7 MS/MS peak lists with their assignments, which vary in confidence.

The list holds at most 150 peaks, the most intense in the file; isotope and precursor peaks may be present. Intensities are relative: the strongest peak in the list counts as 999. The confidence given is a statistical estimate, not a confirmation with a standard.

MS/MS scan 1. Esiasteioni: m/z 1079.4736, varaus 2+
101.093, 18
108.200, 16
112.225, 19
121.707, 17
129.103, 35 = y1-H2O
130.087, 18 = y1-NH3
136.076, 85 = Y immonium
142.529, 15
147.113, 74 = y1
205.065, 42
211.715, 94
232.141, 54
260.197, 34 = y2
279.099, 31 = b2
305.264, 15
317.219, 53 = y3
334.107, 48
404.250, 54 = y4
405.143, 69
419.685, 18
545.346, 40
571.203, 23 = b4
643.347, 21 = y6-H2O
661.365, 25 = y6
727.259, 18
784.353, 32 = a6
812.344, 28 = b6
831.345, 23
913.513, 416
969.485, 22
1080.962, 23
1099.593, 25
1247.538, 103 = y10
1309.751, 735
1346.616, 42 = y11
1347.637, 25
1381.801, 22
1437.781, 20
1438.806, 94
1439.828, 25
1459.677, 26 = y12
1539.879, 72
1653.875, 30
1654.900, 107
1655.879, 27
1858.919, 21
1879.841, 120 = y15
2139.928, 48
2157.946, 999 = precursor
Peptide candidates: {"YDYEQLVFC[+71.0371]QDEQSGLK with a sodium ion in place of a proton (+21.982 Da) (unlocalised)": "tentative"}

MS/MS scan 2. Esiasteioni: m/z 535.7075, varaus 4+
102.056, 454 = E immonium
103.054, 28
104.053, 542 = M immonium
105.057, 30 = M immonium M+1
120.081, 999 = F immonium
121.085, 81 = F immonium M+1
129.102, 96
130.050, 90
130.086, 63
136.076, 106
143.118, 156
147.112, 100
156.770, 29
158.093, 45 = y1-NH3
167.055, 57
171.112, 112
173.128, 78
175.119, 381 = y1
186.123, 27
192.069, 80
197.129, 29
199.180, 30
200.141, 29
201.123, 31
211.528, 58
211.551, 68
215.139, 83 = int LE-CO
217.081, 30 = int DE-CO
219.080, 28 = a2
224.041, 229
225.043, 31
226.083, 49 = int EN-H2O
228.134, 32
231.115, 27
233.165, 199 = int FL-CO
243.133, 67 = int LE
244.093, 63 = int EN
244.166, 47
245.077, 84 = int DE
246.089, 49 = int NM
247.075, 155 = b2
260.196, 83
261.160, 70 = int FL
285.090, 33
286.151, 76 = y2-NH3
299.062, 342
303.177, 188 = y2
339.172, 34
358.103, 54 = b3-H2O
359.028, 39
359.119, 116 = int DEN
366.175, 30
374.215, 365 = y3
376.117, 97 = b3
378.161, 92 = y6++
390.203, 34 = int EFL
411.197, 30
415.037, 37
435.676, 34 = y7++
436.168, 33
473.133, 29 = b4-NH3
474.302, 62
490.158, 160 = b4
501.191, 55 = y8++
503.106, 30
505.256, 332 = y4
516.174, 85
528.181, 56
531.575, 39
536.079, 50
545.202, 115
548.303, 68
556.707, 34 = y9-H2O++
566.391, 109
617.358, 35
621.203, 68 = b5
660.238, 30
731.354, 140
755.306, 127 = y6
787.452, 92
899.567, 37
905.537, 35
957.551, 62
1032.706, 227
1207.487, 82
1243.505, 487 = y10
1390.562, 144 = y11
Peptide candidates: {"MDENMEFLEMDPEMAQR with an aluminium ion in place of three protons (+23.958 Da); the site is not settled": "good"}

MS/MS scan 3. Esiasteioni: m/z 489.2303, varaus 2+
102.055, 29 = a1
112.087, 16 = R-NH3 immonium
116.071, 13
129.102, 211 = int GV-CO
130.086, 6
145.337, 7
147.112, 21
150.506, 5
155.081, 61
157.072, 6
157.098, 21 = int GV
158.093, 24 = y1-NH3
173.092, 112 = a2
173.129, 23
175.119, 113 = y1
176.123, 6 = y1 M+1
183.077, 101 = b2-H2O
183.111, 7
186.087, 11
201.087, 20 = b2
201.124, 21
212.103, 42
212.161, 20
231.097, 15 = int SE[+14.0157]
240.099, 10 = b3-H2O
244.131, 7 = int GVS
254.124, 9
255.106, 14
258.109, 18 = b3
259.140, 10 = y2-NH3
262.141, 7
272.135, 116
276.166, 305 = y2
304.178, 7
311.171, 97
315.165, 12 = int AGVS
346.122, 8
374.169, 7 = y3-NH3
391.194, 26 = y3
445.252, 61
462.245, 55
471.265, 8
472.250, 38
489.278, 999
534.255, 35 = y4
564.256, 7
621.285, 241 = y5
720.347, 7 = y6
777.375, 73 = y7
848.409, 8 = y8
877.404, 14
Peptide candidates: {"EAGVSE[+14.0157]DTR": "good"}

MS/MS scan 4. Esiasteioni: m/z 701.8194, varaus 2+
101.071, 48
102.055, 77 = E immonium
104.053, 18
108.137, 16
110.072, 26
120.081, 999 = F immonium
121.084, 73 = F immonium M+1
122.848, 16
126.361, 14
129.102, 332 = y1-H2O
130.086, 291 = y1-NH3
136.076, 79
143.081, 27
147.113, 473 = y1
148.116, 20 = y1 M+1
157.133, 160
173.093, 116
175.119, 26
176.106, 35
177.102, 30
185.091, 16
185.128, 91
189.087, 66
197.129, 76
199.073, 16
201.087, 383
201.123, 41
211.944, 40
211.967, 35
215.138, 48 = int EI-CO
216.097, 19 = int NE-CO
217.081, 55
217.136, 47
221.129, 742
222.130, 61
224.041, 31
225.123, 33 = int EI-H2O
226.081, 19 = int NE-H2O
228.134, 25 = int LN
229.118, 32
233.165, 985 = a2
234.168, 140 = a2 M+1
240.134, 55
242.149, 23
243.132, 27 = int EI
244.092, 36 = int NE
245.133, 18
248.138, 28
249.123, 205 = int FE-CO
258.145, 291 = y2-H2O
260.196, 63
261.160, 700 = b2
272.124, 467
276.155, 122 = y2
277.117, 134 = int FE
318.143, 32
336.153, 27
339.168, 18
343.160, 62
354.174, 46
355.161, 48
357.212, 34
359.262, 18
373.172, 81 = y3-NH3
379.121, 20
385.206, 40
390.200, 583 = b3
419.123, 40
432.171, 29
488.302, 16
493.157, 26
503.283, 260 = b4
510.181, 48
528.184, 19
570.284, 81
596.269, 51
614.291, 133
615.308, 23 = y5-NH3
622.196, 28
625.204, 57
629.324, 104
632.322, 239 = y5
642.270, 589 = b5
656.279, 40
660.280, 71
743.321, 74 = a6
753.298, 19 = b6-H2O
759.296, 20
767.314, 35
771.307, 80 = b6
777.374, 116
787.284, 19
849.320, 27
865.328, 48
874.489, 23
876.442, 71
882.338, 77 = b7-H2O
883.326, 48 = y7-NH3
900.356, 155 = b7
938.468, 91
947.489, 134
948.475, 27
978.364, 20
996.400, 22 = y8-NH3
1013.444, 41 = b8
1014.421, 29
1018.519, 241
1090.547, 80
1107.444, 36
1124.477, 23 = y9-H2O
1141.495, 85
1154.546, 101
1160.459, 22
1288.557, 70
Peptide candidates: {"LFEIDEELNEK and an aluminium ion in place of three protons (+23.958 Da), position not fixed by the fragments": "good"}

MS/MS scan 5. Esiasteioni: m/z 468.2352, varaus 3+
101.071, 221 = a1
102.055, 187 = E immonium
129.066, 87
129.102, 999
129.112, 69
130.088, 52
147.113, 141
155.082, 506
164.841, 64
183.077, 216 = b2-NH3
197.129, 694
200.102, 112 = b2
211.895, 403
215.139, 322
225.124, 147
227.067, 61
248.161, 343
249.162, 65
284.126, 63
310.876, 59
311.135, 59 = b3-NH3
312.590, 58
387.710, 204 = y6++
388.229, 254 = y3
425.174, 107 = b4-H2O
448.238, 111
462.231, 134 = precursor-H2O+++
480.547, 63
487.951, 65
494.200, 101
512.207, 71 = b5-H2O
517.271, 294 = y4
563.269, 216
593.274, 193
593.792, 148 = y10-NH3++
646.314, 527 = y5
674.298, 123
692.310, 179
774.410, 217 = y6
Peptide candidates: {"QAQDSVKEEAQR[+14.0157]": "speculative", "QAQDSVKEE[+14.0157]AQR": "speculative"}
Same sequence; the site is what is uncertain.

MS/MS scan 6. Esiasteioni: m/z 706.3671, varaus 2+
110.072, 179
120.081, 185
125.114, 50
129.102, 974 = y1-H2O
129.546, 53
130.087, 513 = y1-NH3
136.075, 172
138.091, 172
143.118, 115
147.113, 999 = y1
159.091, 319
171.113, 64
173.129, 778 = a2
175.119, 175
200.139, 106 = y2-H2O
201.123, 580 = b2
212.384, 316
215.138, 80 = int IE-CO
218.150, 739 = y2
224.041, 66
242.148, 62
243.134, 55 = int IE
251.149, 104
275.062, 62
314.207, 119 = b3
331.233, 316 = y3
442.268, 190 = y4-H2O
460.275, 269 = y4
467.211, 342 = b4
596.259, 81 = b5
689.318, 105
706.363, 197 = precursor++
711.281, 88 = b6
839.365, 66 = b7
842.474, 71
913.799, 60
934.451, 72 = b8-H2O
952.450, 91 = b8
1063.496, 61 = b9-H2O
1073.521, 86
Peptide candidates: {"SLLEEDKIELAK with an aluminium ion in place of three protons (+23.958 Da) (unlocalised)": "good"}

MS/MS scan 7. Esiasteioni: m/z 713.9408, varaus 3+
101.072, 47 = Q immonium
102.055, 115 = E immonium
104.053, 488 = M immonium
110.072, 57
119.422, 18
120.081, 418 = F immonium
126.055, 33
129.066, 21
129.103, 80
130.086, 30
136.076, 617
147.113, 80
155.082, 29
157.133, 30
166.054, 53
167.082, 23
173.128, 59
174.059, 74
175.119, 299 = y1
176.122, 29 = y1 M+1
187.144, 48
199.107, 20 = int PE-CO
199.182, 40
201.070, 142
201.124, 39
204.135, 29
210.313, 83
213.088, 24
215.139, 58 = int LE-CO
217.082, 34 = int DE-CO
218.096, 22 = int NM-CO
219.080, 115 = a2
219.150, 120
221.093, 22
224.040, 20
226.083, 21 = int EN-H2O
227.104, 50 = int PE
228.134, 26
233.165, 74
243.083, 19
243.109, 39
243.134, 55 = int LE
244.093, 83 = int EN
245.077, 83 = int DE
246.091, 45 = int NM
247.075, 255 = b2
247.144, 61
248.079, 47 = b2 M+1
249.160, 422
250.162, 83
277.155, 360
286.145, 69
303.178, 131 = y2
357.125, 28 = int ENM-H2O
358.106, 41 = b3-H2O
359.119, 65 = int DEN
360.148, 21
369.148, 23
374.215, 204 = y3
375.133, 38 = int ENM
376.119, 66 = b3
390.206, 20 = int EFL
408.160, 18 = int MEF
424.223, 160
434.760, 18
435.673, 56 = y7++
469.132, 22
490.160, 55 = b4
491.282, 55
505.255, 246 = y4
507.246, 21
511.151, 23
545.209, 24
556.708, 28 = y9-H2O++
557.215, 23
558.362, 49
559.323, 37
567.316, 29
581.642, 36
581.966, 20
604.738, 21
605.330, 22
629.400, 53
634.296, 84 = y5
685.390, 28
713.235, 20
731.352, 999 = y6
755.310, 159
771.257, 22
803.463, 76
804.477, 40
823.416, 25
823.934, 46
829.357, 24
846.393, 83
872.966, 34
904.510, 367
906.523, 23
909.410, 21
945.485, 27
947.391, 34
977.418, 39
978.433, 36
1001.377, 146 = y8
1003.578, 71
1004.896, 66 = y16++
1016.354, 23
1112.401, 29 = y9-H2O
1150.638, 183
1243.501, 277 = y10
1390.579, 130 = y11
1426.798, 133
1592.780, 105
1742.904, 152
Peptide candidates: {"MDENMEFLEMDPEMAQR, carrying an aluminium ion in place of three protons (+23.958 Da) at an undetermined site": "good"}

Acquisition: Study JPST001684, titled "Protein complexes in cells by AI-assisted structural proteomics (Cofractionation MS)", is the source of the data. Species: Bacillus subtilis subsp. subtilis str. 168. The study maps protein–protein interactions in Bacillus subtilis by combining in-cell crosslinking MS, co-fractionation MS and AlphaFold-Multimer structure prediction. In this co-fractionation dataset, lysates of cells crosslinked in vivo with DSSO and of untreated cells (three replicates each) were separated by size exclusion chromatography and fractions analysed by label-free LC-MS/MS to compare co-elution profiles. The peptides result from digestion with trypsin. For these measurements the instrument was Q Exactive.